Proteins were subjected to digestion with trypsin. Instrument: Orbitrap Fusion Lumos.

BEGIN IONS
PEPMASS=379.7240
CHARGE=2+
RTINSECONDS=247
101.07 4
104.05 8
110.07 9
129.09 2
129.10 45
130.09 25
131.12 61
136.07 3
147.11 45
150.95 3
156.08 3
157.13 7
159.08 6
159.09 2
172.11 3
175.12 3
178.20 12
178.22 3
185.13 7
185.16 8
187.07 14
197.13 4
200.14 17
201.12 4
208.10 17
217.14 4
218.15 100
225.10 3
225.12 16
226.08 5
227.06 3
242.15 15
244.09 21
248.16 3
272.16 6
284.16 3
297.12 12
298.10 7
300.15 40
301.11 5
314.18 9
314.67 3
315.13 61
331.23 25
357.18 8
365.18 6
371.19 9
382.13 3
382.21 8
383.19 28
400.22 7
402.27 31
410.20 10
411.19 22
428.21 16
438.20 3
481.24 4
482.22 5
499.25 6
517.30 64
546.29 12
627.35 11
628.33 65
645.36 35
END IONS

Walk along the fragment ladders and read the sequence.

A neutral mass of 757.433 Da follows from the precursor at m/z 379.7240 with charge 2+.

Take water plus a proton (19.018) as the start and read the y series from the C-terminus:
y1 147.11: +128.09 = K
y2 218.15: +71.04 = A
y3 331.23: +113.08 = L/I
y4 402.27: +71.04 = A
y5 517.30: +115.03 = D
y6 645.36: +128.06 = Q
What is left from the last y ion to MH+: 113.08 = L/I

Here is the b series, read from the N-terminus and starting from a proton (1.007):
b2 242.15: +241.14 = a gap that could be L/I + Q
b3 357.18: +115.03 = D
b4 428.21: +71.03 = A
The last b ion falls 312.22 short of MH+ minus water, which corresponds to maybe R + R

Match = LQDAIAK, mass (calc.) = 757.433 Da. Caveat: nothing in these steps tells L from I.

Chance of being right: 0.99
Ions assigned:
| m/z | ion |
|---|---|
| 101.07 | Q immonium |
| 129.10 | y1-H2O |
| 130.09 | y1-NH3 |
| 147.11 | y1 |
| 157.13 | AI-CO internal |
| 159.08 | DA-CO internal |
| 185.13 | AI internal |
| 187.07 | DA internal |
| 200.14 | y2-H2O |
| 201.12 | y2-NH3 |
| 218.15 | y2 |
| 225.12 | b2-NH3 |
| 242.15 | b2 |
| 244.09 | QD internal |
| 300.15 | DAI internal |
| 314.18 | y6-H2O^2 |
| 314.67 | y6-NH3^2 |
| 315.13 | QDA internal |
| 331.23 | y3 |
| 357.18 | b3 |
| 371.19 | DAIA internal |
| 400.22 | a4 |
| 402.27 | y4 |
| 410.20 | b4-H2O |
| 411.19 | b4-NH3 |
| 428.21 | b4 |
| 517.30 | y5 |
| 627.35 | y6-H2O |
| 628.33 | y6-NH3 |
| 645.36 | y6 |